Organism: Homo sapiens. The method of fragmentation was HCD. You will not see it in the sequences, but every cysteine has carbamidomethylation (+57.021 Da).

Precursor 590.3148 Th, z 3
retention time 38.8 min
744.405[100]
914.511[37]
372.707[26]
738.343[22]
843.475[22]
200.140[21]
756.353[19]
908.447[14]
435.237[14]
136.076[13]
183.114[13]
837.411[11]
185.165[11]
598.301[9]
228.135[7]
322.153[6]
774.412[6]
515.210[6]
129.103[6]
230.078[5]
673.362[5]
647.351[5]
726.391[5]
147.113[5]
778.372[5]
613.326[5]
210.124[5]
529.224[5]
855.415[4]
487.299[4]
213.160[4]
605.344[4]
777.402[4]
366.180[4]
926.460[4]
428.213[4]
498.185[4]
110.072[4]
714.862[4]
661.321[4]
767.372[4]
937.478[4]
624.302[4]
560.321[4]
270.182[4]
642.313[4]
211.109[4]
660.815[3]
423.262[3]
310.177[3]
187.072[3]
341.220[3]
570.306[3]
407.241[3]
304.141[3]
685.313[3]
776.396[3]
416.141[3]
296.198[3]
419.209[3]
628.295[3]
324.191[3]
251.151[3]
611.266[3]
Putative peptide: QVIGEDNVAVPSHLYK [very strong, 99%]
Formula: C79H125N21O25; Calculated monoisotopic mass: 1767.9155 Da; Protein match: Nuclease EXOG, mitochondrial (EXOG, Q9Y2C4); Position in protein: 215-230
Peak identities: 110.072 -> imm(H), 129.103 -> y1-H2O+, 136.076 -> imm(Y), 147.113 -> y1+, 185.165 -> internal VI-CO, 187.072 -> internal GE, 200.140 -> a2+, 210.124 -> b2-H2O+, 211.109 -> b2-NH3+, 213.160 -> internal VI, 228.135 -> b2+, 230.078 -> internal DN, 251.151 -> internal HL, 270.182 -> internal VIG, 304.141 -> internal PSH-H2O, 310.177 -> y2+, 322.153 -> internal PSH, 324.191 -> b3-NH3+, 341.220 -> b3+, 372.707 -> y6++, 416.141 -> internal GEDN, 423.262 -> y3+, 435.237 -> internal PSHL, 560.321 -> y4+, 598.301 -> internal PSHLY, 624.302 -> b6-H2O+, 642.313 -> b6+, 647.351 -> y5+, 714.862 -> y13++, 726.391 -> y6-H2O+, 738.343 -> b7-H2O+, 744.405 -> y6+, 756.353 -> b7+, 837.411 -> b8-H2O+, 843.475 -> y7+, 908.447 -> b9-H2O+, 914.511 -> y8+, 926.460 -> b9+